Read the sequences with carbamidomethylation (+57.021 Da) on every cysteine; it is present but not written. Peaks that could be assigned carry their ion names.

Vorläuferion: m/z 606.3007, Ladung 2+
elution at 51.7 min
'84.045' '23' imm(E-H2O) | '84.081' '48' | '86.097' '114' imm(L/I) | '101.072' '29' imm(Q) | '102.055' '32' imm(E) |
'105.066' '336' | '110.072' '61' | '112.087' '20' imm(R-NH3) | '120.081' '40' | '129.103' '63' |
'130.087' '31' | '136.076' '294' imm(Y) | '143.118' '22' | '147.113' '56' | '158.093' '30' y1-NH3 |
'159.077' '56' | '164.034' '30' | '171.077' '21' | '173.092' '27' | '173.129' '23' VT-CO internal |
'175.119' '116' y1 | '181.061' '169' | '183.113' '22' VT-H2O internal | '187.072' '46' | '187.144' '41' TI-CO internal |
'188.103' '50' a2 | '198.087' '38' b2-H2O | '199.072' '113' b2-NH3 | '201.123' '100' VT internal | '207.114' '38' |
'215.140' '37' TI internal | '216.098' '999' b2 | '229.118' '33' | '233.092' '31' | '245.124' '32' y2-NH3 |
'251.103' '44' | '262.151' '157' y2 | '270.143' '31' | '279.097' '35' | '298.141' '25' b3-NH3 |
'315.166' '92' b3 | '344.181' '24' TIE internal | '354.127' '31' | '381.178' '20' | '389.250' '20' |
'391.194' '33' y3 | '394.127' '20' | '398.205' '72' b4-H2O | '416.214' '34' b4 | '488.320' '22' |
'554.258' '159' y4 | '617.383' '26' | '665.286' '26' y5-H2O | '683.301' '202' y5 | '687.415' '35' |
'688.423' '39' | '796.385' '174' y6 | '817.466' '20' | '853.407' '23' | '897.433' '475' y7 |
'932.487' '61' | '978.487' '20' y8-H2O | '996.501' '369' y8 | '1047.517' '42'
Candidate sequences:
- SQVTIEYESR | 99%
Modifications: none
Formula: C51H82N14O20
Theoretical neutral mass: 1210.5830 Da
Bond coverage: 8 of 9
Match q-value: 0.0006
Protein: Probable S-adenosylmethionine synthase 1 (sams-1, O17680)
Protein's organism: Caenorhabditis elegans

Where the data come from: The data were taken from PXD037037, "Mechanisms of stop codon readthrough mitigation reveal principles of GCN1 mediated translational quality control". The study's record names Caenorhabditis elegans and Homo sapiens. The digestion used trypsin. Fragment spectra were generated by HCD and measured on Q Exactive HF.